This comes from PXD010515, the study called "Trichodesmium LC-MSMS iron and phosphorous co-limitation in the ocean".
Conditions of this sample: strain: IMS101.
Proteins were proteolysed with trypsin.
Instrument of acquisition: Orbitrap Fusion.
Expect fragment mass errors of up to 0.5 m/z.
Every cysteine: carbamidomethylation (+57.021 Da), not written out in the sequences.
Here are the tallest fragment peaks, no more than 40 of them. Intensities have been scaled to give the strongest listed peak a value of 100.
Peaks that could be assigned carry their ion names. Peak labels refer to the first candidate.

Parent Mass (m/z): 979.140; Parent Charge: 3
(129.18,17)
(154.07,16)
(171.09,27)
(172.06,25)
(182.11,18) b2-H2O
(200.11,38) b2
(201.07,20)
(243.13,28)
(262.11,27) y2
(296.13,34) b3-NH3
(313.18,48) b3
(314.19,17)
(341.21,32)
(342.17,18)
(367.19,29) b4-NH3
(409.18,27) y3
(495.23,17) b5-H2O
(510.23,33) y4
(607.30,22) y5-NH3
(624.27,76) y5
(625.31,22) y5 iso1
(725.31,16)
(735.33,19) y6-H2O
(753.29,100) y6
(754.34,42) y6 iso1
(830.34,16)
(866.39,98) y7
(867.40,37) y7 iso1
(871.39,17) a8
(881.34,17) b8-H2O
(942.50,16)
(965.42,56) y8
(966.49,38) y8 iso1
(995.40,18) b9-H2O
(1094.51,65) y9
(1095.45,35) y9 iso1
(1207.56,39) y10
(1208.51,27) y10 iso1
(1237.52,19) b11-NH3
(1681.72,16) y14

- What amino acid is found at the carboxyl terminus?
  Lysine, written K.

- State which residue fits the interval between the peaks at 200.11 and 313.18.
  Here the gap is 113.07, a match for leucine or isoleucine (L/I) with its residue mass of 113.08.

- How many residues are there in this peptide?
  25 residues in total.

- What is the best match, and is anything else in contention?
  QALAEQEENKIEESELEVIENTFDK (prob. 99%)

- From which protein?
  Transcription termination/antitermination protein NusA (nusA, Q10XM1), residues 393 to 417.